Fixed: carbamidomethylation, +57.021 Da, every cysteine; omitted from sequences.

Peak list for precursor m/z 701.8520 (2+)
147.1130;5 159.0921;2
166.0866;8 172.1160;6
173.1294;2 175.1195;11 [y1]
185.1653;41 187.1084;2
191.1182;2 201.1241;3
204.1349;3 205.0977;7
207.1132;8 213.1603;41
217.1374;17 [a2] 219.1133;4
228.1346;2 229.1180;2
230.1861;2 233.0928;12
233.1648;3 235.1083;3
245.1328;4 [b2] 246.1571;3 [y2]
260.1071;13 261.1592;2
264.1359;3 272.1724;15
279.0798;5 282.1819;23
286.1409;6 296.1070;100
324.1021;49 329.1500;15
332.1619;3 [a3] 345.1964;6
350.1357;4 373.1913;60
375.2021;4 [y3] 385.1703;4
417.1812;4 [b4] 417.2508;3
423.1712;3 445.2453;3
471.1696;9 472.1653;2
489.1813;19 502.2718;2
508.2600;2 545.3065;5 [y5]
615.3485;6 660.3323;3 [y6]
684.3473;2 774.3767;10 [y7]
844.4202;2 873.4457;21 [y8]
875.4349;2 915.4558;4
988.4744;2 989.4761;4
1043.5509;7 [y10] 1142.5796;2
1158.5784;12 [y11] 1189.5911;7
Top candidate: MLDGIVNDAVEAR, probability 99%
Error: -2.0 ppm
Share of listed intensity explained: 16%
Bond coverage: 10 of 12
Protein: furin (A0A8R2ATL2)
Organism: Bombyx mori
Measured neutral mass: 1401.689 Da
Order not shown by the fragments: M1-L2, A9-V10

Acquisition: Sample from Bombyx mori. Proteins were digested with trypsin. The spectra come from Orbitrap Exploris 480, and fragmentation was by HCD.